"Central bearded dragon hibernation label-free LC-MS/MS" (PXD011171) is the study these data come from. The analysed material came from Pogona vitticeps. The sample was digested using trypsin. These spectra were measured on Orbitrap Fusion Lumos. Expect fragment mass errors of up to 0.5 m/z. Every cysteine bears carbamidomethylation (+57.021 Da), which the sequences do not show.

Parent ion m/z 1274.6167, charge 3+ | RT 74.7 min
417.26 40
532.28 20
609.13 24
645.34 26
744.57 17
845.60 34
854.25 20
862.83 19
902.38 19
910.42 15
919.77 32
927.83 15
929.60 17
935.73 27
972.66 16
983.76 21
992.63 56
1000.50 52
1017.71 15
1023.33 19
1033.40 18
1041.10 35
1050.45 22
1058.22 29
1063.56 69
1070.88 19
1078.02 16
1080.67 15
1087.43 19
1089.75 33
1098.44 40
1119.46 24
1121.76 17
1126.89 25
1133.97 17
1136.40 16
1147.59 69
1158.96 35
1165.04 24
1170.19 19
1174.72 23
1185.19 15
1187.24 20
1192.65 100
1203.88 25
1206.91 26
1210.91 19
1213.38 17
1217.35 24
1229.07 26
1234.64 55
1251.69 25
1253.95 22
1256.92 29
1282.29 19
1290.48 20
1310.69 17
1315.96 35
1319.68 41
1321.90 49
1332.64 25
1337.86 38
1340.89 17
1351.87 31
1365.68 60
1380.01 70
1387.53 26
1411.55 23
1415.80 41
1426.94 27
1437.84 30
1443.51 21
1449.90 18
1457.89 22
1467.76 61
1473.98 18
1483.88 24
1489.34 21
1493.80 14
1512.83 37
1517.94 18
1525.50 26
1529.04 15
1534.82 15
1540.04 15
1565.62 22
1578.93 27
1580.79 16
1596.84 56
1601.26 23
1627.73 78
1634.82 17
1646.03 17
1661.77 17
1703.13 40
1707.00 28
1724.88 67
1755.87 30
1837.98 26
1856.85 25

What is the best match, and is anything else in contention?
RAAAEGGSSNVFSMFDQTQIQEFKEAFTVIDQNR
Match confidence: 99%

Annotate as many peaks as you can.
417.26 [y3 +QNR]; 532.28 [y4 +D]; 645.34 [y5 +I]; 744.57 [y6 +V]; 845.60 [y7 +T]; 992.63 [y8 +F]; 1063.56 [y9 +A]; 1192.65 [y10 +E]; 1467.76 [y12 +FK]; 1596.84 [y13 +E]; 1724.88 [y14 +Q]; 1837.98 [y15 +I]; 1098.44 [y18^2 +QTQ]; 1229.07 [y20^2 +FD]; 1070.88 [y27^3]; 1000.50 [b11]; 1147.59 [b12 +F]; 1234.64 [b13 +S]; 1365.68 [b14 +M]; 1512.83 [b15 +F]; 1627.73 [b16 +D]; 1755.87 [b17 +Q]; 1856.85 [b18 +T]; 1251.69 [b23^2]; 1315.96 [b24^2 +K]; 1380.01 [b25^2 +E]; 1415.80 [b26^2 +A]; 1489.34 [b27^2 +F]; 1540.04 [b28^2 +T]; 1646.03 [b30^2 +VI]; 1703.13 [b31^2 +D]

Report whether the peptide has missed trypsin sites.
Yes, 2: after R1 and K24.